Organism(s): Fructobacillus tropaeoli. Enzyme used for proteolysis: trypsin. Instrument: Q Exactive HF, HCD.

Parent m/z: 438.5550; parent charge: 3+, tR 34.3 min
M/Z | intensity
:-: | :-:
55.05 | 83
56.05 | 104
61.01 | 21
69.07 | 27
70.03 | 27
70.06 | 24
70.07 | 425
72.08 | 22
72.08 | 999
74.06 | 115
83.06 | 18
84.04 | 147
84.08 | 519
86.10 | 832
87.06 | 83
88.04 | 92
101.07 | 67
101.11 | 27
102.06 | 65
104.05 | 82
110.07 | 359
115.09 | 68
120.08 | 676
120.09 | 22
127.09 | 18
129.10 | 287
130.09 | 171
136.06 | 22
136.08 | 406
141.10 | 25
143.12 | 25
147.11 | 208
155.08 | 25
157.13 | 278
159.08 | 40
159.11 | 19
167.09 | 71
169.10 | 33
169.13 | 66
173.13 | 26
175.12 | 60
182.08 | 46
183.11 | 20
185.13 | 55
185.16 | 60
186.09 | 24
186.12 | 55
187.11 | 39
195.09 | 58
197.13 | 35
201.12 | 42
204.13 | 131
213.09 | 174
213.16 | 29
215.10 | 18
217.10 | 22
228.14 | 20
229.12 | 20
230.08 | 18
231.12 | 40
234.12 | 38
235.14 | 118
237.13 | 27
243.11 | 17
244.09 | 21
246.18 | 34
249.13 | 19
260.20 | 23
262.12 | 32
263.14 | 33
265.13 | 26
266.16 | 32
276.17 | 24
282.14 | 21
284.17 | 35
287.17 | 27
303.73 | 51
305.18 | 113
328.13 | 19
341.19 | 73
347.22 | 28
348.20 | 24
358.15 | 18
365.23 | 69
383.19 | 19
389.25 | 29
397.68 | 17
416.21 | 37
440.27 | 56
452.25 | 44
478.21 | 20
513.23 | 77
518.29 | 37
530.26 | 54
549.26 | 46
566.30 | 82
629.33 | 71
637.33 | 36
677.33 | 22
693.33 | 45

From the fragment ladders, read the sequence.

At charge 3+, a precursor m/z of 438.5550 gives a neutral mass of 1312.643 Da.

In the y series, reading runs from the C-terminus and begins at water plus a proton (19.018):
y1 147.11: +128.09 = K
y2 204.13: +57.02 = G
y3 305.18: +101.05 = T
y4 452.25: +147.07 = F
y5 566.30: +114.05 = N
y6 637.33: +71.03 = A
Subtract the last y ion from the whole peptide (MH+): 676.32 = an unresolved gap

b ions: N-terminus first, starting mass one proton (1.007):
b 287.17: +286.16 = an unresolved gap
b 416.21: +129.04 = E
b 530.26: +114.05 = N
b 677.33: +147.07 = F

Reading, N- to C-terminus: [286.16 Da]ENFANFTGK (unresolved stretches are given as masses).

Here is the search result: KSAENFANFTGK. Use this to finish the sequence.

The gap of 286.16 is KSA, calculated 286.164.
Peptide mass: 1312.641 Da (calculated).

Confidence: 99%
Fragment annotation: y1+ (147.11), y1++ (74.06), y2+ (204.13), y3+ (305.18), y4+ (452.25), y5+ (566.30), y6+ (637.33), b3+ (287.17), b4+ (416.21), b5+ (530.26), b6+ (677.33), y1-H2O+ (129.10), y1-NH3+ (130.09), y2-H2O+ (186.12), y2-NH3+ (187.11), y5-NH3+ (549.26), b5-NH3+ (513.23), a1+ (101.11), immonium E-H2O (84.04), immonium K-NH3 (84.08), immonium N (87.06), immonium E (102.06), immonium F (120.08)